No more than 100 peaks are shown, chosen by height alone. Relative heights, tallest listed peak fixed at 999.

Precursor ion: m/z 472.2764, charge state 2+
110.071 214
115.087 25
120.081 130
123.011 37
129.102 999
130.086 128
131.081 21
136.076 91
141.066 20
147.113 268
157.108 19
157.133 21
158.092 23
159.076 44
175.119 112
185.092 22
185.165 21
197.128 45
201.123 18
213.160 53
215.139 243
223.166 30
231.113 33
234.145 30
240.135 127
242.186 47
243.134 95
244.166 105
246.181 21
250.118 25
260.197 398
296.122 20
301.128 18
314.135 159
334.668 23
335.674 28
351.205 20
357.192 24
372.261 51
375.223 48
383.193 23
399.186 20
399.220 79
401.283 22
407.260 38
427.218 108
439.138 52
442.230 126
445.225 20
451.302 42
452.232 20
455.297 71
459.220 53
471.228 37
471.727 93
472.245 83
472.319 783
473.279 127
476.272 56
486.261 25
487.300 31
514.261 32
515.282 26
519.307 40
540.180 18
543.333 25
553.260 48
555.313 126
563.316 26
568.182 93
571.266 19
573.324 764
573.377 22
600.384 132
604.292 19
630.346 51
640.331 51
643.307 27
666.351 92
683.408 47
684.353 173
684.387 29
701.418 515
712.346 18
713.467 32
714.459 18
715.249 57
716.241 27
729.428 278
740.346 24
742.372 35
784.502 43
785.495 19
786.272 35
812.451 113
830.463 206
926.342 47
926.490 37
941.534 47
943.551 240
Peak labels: 129.102 -> y1-H2O, 130.086 -> y1-NH3, 147.113 -> y1, 215.139 -> a2, 242.186 -> y2-H2O, 243.134 -> b2, 260.197 -> y2, 296.122 -> internal PTD-H2O, 314.135 -> internal PTD, 375.223 -> y3, 399.220 -> b7++, 427.218 -> internal PTDL, 442.230 -> internal KPTD, 476.272 -> y4, 555.313 -> y5-H2O, 573.324 -> y5, 666.351 -> b6-H2O, 683.408 -> y6-H2O, 684.353 -> b6, 684.387 -> y6-NH3, 701.418 -> y6, 812.451 -> y7-H2O, 830.463 -> y7, 943.551 -> precursor
Putative peptide: LEKPTDLK
Confidence in the match: confident, 99%
Modifications: none
Elemental formula: C42H74N10O14
Calculated monoisotopic mass: 942.5386 Da
Precursor mass error: -0.4 ppm
Intensity explained: 54%
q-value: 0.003
Neutral mass: 942.538 Da

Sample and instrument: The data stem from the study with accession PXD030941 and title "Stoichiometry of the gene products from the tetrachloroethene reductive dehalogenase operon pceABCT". Protease used: trypsin. MS used: Orbitrap Exploris 480.